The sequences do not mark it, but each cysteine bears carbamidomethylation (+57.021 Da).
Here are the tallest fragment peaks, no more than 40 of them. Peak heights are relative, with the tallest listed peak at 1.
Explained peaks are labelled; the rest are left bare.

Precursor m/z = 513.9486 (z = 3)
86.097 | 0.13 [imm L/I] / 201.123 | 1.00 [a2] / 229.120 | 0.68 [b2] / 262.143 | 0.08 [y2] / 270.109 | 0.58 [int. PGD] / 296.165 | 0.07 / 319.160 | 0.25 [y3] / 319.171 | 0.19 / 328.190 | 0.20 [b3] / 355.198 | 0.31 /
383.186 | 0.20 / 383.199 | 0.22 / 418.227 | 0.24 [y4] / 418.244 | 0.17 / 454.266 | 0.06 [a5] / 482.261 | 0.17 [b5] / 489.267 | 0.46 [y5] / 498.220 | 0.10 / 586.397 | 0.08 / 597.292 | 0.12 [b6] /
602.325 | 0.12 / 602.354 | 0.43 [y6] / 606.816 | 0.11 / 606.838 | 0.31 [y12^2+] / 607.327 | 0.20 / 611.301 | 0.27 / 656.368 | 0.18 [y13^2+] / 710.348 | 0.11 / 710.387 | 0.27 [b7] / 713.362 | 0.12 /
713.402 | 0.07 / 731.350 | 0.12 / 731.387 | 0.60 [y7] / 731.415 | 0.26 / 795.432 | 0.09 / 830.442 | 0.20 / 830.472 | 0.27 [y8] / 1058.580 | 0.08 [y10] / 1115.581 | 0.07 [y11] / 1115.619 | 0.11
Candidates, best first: {"DIVPGDIVEIAVGDK": 0.99}
Modifications: none
Chemical formula: C68H114N16O24
Species: Homo sapiens
Residues the ladder does not order: D1-I2, D14-K15

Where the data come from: organism=Homo sapiens. Experimental condition: material: induced pluripotent stem cells; strain: 32R1-P32. Enzyme: trypsin. Instrument | TripleTOF 5600.